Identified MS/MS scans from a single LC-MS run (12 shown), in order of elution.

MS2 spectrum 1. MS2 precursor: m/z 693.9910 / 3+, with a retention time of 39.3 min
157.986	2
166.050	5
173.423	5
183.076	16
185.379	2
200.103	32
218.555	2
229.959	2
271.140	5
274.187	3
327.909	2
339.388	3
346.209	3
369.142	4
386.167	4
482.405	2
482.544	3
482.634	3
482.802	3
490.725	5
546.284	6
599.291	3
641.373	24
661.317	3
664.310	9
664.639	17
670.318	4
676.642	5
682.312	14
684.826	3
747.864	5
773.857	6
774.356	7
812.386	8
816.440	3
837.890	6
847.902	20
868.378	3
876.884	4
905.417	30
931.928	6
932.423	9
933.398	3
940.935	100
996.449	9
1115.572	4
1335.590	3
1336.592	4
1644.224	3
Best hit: AQADAEQYEREKDAEAQK [highly likely]
Mass error: +0.3 ppm
Labelled peaks: 346.209 (y3+ +AQK); 546.284 (y5+ +AE); 661.317 (y6+ +D); 747.864 (y12++); 812.386 (y13++ +E); 847.902 (y14++ +A); 905.417 (y15++ +D); 940.935 (y16++ +A); 200.103 (b2+ +AQ); 271.140 (b3+ +A); 386.167 (b4+ +D); 931.928 (y16-H2O++); 932.423 (y16-NH3++); 996.449 (y17-NH3++); 183.076 (b2-NH3+); 369.142 (b4-NH3+)

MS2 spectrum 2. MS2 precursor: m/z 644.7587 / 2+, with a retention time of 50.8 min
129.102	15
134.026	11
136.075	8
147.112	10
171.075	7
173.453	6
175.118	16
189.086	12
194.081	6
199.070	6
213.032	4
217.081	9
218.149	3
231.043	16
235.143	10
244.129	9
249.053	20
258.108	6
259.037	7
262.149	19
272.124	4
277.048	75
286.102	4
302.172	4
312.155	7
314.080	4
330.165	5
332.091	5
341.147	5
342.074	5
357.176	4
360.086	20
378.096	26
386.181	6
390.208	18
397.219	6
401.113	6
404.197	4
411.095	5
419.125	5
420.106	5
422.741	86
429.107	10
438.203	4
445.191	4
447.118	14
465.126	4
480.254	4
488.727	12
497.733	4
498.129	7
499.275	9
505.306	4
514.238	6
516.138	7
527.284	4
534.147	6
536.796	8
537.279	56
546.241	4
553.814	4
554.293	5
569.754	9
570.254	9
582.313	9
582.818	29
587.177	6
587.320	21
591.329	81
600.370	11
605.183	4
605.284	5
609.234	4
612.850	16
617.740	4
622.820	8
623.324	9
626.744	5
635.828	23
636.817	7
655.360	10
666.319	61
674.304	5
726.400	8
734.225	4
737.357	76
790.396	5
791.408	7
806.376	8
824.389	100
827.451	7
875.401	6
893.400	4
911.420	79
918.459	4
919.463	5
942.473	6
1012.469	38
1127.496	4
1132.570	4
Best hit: C[+58.0055]DTSSAEFQSR [highly likely]
Labelled peaks: 175.118 (y1+ +R); 262.149 (y2+ +S); 390.208 (y3+ +Q); 537.279 (y4+ +F); 666.319 (y5+ +E); 737.357 (y6+ +A); 824.389 (y7+ +S); 911.420 (y8+ +S); 1012.469 (y9+ +T); 1127.496 (y10+ +D); 277.048 (b2+ +C[+58.0055]D); 378.096 (b3+ +T); 465.126 (b4+ +S); 806.376 (y7-H2O+); 497.733 (y9-H2O++); 259.037 (b2-H2O+); 360.086 (b3-H2O+); 447.118 (b4-H2O+); 534.147 (b5-H2O+); 605.183 (b6-H2O+); 734.225 (b7-H2O+); 134.026 (a1+); 249.053 (a2+); 171.075 (internal TS-H2O); 189.086 (internal TS); 199.070 (internal DT-H2O); 217.081 (internal DT)

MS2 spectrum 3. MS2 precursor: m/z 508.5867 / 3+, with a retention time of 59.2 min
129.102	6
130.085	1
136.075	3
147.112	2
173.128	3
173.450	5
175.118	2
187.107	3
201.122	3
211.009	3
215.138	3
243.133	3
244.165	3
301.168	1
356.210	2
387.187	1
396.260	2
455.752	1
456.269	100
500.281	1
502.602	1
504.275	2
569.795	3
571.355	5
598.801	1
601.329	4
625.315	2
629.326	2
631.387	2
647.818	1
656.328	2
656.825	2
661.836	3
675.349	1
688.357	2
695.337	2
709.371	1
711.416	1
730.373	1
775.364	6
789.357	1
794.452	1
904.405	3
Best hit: SNTDRYVSPLSER [highly likely]
Mass error: +0.4 ppm
Labelled peaks: 175.118 (y1+ +R); 504.275 (y4+ +LSE); 601.329 (y5+ +P); 301.168 (y5++); 688.357 (y6+ +S); 661.836 (y11++); 136.075 (imm(Y))

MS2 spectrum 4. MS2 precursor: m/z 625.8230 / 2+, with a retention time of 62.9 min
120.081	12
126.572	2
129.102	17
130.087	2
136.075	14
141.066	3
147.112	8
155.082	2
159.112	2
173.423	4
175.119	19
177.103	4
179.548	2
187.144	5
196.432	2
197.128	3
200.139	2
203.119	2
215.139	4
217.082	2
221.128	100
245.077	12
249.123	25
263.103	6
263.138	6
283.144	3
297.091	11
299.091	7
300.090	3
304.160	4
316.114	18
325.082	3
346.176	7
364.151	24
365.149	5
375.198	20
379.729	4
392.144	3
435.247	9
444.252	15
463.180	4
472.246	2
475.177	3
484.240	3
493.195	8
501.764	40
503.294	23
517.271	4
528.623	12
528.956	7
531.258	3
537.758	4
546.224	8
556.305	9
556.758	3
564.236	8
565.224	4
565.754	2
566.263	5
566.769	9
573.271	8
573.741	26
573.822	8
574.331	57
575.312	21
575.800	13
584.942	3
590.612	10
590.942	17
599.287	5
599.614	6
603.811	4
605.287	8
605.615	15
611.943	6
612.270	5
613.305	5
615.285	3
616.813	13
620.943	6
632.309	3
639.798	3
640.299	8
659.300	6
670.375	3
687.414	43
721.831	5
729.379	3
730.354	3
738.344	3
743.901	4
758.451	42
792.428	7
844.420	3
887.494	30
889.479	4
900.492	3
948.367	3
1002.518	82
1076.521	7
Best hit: TFDEALAKAER [almost certain]
Mass error: +0.9 ppm
Labelled peaks: 175.119 (y1+ +R); 304.160 (y2+ +E); 375.198 (y3+ +A); 503.294 (y4+ +K); 574.331 (y5+ +A); 687.414 (y6+ +L); 758.451 (y7+ +A); 379.729 (y7++); 887.494 (y8+ +E); 444.252 (y8++); 1002.518 (y9+ +D); 501.764 (y9++); 249.123 (b2+ +TF); 364.151 (b3+ +D); 493.195 (b4+ +E); 1076.521 (b10+); 435.247 (y8-H2O++); 475.177 (b4-H2O+); 546.224 (b5-H2O+); 659.300 (b6-H2O+); 221.128 (a2+); 616.813 (p-H2O++); 200.139 (internal AK); 217.082 (internal DE-CO); 245.077 (internal DE); 263.103 (internal FD); 316.114 (internal DEA); 392.144 (internal FDE); 463.180 (internal FDEA); 120.081 (imm(F))

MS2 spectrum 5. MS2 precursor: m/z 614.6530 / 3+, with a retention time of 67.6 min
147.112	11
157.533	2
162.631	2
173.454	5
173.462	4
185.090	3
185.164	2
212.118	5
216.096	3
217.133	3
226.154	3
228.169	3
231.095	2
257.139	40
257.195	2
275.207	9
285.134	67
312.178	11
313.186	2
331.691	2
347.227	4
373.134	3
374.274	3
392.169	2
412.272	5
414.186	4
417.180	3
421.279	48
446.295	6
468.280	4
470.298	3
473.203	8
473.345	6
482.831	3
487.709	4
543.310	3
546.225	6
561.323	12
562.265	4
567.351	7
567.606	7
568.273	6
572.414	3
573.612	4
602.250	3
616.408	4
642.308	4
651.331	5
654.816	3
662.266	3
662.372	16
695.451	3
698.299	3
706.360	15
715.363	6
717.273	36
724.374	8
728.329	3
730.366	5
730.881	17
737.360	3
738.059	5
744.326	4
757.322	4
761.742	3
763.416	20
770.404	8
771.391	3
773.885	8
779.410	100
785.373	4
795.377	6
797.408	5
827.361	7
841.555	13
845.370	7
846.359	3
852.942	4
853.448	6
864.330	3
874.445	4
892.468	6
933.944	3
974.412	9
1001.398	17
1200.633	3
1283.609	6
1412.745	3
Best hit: HFPPYDEDPKELVKK [almost certain]
Mass error: +0.7 ppm
Labelled peaks: 147.112 (y1+ +K); 275.207 (y2+ +K); 374.274 (y3+ +V); 616.408 (y5+ +EL); 841.555 (y7+ +PK); 421.279 (y7++); 543.310 (y9++ +ED); 1200.633 (y10+ +D); 730.881 (y12++ +PY); 779.410 (y13++ +P); 852.942 (y14++ +F); 285.134 (b2+ +HF); 642.308 (b5+ +PPY); 757.322 (b6+ +D); 1001.398 (b8+ +ED); 257.195 (y2-H2O+); 412.272 (y7-H2O++); 770.404 (y13-H2O++); 257.139 (a2+); 226.154 (internal PK); 228.169 (internal VK); 468.280 (internal PKEL); 470.298 (internal KELV); 473.203 (internal PPYD); 567.351 (internal PKELV); 717.273 (internal PPYDED); 853.448 (y14++ isotope)

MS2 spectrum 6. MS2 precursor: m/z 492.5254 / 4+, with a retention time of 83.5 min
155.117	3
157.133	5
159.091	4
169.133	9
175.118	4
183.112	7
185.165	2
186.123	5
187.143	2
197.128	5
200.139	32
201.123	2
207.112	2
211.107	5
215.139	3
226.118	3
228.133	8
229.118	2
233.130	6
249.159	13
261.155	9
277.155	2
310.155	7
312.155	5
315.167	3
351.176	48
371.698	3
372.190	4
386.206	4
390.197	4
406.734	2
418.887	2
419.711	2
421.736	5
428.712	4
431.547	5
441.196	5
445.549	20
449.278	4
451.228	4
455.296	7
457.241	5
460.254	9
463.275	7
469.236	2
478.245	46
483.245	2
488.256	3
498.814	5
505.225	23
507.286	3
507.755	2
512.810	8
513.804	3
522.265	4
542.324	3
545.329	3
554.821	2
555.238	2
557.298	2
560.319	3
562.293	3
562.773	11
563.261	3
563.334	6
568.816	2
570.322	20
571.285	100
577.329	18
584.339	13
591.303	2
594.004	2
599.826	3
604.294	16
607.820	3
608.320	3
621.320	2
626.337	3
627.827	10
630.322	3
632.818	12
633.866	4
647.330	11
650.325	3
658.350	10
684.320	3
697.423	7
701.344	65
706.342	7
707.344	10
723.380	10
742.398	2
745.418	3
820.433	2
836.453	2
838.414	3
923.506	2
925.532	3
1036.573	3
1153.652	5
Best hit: GKEAAIKNLVEIPVDENK [almost certain]
Mass error: -0.5 ppm
Labelled peaks: 261.155 (y2+ +NK); 390.197 (y3+ +E); 505.225 (y4+ +D); 604.294 (y5+ +V); 701.344 (y6+ +P); 351.176 (y6++); 186.123 (b2+ +GK); 315.167 (b3+ +E); 386.206 (b4+ +A); 457.241 (b5+ +A); 570.322 (b6+ +I); 406.734 (b8++ +KN); 925.532 (b9+ +L); 463.275 (b9++); 512.810 (b10++ +V); 1153.652 (b11+ +E); 577.329 (b11++); 633.866 (b12++ +I); 372.190 (y3-H2O+); 684.320 (y6-NH3+); 626.337 (y11-H2O++); 277.155 (b6-NH3++); 568.816 (b11-NH3++); 542.324 (a6+); 312.155 (internal PVD); 441.196 (internal PVDE); 455.296 (internal KNLV); 555.238 (internal PVDEN)

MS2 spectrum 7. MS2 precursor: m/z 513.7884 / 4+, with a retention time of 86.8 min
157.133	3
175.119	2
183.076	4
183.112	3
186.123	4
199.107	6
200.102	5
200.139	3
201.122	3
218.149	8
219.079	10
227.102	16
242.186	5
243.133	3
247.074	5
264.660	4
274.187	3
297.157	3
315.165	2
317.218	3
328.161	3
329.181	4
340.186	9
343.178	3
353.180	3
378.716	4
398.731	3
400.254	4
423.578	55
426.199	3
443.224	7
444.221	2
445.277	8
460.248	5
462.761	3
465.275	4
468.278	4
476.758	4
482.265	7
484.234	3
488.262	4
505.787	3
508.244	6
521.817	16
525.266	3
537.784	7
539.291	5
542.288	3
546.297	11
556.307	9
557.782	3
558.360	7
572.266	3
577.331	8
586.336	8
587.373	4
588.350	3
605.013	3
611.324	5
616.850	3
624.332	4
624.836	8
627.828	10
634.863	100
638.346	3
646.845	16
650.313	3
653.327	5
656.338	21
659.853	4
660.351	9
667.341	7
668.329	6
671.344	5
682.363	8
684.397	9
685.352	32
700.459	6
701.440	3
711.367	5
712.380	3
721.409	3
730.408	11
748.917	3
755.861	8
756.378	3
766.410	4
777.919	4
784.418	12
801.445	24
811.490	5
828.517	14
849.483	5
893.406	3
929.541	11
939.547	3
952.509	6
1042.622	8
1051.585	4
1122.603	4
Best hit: GKEQIEVPELKAGDIGAVAK [almost certain]
Mass error: -0.9 ppm
Labelled peaks: 218.149 (y2+ +AK); 317.218 (y3+ +V); 445.277 (y5+ +GA); 558.360 (y6+ +I); 730.408 (y8+ +GD); 801.445 (y9+ +A); 929.541 (y10+ +K); 465.275 (y10++); 1042.622 (y11+ +L); 521.817 (y11++); 586.336 (y12++ +E); 634.863 (y13++ +P); 423.578 (y13+++); 684.397 (y14++ +V); 748.917 (y15++ +E); 186.123 (b2+ +GK); 315.165 (b3+ +E); 443.224 (b4+ +Q); 556.307 (b5+ +I); 685.352 (b6+ +E); 343.178 (b6++); 784.418 (b7+ +V); 200.139 (y2-H2O+); 201.122 (y2-NH3+); 577.331 (y12-H2O++); 297.157 (b3-H2O+); 426.199 (b4-NH3+); 667.341 (b6-H2O+); 668.329 (b6-NH3+); 766.410 (b7-H2O+); 199.107 (internal PE-CO); 227.102 (internal PE); 242.186 (internal LK); 243.133 (internal IE); 340.186 (internal PEL); 468.278 (internal PELK)

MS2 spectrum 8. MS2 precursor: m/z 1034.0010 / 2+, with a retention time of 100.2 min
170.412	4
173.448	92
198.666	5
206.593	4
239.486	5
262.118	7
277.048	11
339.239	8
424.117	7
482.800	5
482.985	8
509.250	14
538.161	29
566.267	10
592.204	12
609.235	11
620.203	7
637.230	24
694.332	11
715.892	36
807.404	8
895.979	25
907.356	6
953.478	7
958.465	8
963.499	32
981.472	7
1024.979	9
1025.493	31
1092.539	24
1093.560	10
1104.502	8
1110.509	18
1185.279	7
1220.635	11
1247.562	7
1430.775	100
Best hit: C[+58.0055]DFNVPLKEGVIQNYNR [highly likely]
Labelled peaks: 566.267 (y4+); 694.332 (y5+ +Q); 807.404 (y6+ +I); 963.499 (y8+ +GV); 1092.539 (y9+ +E); 1220.635 (y10+ +K); 1430.775 (y12+ +PL); 715.892 (y12++); 895.979 (y15++ +FNV); 277.048 (b2+ +C[+58.0055]D); 424.117 (b3+ +F); 538.161 (b4+ +N); 637.230 (b5+ +V); 1104.502 (b9+); 620.203 (b5-NH3+); 609.235 (a5+); 1025.493 (p-NH3++); 262.118 (internal FN); 339.239 (internal PLK)

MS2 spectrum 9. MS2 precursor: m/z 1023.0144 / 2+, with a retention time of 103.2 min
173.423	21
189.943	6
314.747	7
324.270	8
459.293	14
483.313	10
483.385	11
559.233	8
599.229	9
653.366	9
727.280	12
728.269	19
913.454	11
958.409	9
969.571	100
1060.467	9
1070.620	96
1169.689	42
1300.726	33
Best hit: LTDNDGEMVTPTGAAIAAAVK [highly likely]
Mass error: -0.2 ppm
Labelled peaks: 459.293 (y5+); 969.571 (y11+); 1070.620 (y12+ +T); 1169.689 (y13+ +V); 1300.726 (y14+ +M); 559.233 (b5+); 599.229 (b6-NH3+); 728.269 (b7-NH3+)

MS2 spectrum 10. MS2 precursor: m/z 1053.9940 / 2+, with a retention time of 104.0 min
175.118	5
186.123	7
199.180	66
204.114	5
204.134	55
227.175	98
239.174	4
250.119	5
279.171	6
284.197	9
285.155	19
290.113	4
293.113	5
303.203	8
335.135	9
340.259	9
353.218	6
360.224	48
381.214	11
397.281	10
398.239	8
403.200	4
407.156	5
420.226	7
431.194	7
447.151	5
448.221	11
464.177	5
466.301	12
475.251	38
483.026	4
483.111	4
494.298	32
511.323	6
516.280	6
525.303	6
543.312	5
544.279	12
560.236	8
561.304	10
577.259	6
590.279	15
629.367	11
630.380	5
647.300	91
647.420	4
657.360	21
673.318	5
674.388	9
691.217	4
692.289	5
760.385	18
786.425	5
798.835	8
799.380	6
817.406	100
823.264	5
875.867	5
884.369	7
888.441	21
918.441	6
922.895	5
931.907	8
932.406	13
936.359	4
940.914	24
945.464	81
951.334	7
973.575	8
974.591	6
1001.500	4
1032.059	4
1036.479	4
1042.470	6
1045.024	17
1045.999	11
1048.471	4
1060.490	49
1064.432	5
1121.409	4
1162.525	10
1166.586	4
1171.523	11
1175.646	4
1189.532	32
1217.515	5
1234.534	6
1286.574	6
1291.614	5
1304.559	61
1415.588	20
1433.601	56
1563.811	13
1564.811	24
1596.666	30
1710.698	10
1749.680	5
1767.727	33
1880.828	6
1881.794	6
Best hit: LLIGNYEDEDGAGLGDDGVGK [almost certain]
Mass error: -0.9 ppm
Labelled peaks: 204.134 (y2+ +GK); 303.203 (y3+ +V); 360.224 (y4+ +G); 475.251 (y5+ +D); 590.279 (y6+ +D); 647.300 (y7+ +G); 760.385 (y8+ +L); 817.406 (y9+ +G); 888.441 (y10+ +A); 945.464 (y11+ +G); 1060.490 (y12+ +D); 1189.532 (y13+ +E); 1304.559 (y14+ +D); 1433.601 (y15+ +E); 1596.666 (y16+ +Y); 798.835 (y16++); 1710.698 (y17+ +N); 1767.727 (y18+ +G); 884.369 (y18++); 1880.828 (y19+ +I); 940.914 (y19++); 227.175 (b2+ +LL); 340.259 (b3+ +I); 397.281 (b4+ +G); 511.323 (b5+ +N); 674.388 (b6+ +Y); 1162.525 (b10+); 186.123 (y2-H2O+); 1171.523 (y13-H2O+); 1415.588 (y15-H2O+); 931.907 (y19-H2O++); 932.406 (y19-NH3++); 494.298 (b5-NH3+); 657.360 (b6-NH3+); 199.180 (a2+); 284.197 (internal LIG); 285.155 (internal IGN); 293.113 (internal YE); 335.135 (internal GNY); 398.239 (internal LIGN); 407.156 (internal NYE); 448.221 (internal IGNY); 464.177 (internal GNYE)

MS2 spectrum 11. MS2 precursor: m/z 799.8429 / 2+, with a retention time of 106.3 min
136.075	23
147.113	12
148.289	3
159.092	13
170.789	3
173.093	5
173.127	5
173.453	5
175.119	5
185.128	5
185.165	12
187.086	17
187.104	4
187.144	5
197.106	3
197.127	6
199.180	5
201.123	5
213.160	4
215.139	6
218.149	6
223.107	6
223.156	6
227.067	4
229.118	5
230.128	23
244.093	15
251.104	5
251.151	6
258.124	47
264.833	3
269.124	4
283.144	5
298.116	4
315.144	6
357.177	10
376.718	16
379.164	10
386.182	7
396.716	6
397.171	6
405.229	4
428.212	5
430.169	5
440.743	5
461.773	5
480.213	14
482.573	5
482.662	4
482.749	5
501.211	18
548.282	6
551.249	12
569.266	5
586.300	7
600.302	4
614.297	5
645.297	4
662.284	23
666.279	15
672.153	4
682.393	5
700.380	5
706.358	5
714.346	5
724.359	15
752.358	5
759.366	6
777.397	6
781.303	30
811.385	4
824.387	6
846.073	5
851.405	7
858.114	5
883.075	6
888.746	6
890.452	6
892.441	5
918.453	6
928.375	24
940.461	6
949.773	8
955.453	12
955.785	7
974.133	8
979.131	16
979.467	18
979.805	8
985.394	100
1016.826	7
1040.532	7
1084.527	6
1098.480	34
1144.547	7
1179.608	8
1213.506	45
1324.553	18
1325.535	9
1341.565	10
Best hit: AWQDLGFDDATC[+58.0055]AK [highly likely]
Labelled peaks: 147.113 (y1+ +K); 218.149 (y2+ +A); 379.164 (y3+ +C[+58.0055]); 480.213 (y4+ +T); 551.249 (y5+ +A); 666.279 (y6+ +D); 781.303 (y7+ +D); 928.375 (y8+ +F); 985.394 (y9+ +G); 1098.480 (y10+ +L); 1213.506 (y11+ +D); 1341.565 (y12+ +Q); 258.124 (b2+ +AW); 386.182 (b3+ +Q); 501.211 (b4+ +D); 614.297 (b5+ +L); 201.123 (y2-NH3+); 1324.553 (y12-NH3+); 662.284 (y12-H2O++); 230.128 (a2+); 586.300 (a5+); 173.093 (internal AT); 229.118 (internal DL); 244.093 (internal QD); 315.144 (internal WQ); 357.177 (internal QDL); 430.169 (internal WQD); 159.092 (imm(W))

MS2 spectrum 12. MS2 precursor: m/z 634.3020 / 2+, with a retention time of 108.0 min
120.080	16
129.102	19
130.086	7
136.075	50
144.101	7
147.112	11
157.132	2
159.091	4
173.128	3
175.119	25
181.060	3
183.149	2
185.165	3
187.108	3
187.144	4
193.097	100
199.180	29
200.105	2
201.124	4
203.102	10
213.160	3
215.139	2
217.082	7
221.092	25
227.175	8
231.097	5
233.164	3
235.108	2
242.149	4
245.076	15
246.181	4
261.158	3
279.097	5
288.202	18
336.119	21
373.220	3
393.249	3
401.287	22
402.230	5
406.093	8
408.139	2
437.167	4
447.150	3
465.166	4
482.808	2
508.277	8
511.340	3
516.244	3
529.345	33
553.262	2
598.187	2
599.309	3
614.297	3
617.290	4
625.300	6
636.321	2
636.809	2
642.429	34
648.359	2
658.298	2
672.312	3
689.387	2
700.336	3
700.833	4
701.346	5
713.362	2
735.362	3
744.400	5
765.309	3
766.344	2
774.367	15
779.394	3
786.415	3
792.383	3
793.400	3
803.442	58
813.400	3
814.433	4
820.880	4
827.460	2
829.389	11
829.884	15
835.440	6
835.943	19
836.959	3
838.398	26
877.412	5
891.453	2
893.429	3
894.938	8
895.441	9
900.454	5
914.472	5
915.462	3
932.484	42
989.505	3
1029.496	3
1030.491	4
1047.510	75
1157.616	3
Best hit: GYDEC[+58.0055]LQLLR [highly likely]
Labelled peaks: 175.119 (y1+ +R); 288.202 (y2+ +L); 401.287 (y3+ +L); 529.345 (y4+ +Q); 642.429 (y5+ +L); 803.442 (y6+ +C[+58.0055]); 402.230 (y6++); 932.484 (y7+ +E); 1047.510 (y8+ +D); 221.092 (b2+ +GY); 336.119 (b3+ +D); 465.166 (b4+ +E); 786.415 (y6-NH3+); 914.472 (y7-H2O+); 915.462 (y7-NH3+); 1029.496 (y8-H2O+); 1030.491 (y8-NH3+); 447.150 (b4-H2O+); 193.097 (a2+); 437.167 (a4+); 625.300 (p-H2O++); 199.180 (internal LL-CO); 217.082 (internal DE-CO); 227.175 (internal LL); 242.149 (internal LQ); 245.076 (internal DE); 279.097 (internal YD); 406.093 (internal DEC[+58.0055]); 408.139 (internal YDE); 136.075 (imm(Y))

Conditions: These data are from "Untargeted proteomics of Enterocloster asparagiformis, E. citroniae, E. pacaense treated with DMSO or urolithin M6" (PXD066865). Sample details: material: cell lysate; treatment: vehicle (DMSO); time: 4 h. Protease used: trypsin. The experiment used Orbitrap Fusion as its mass spectrometer.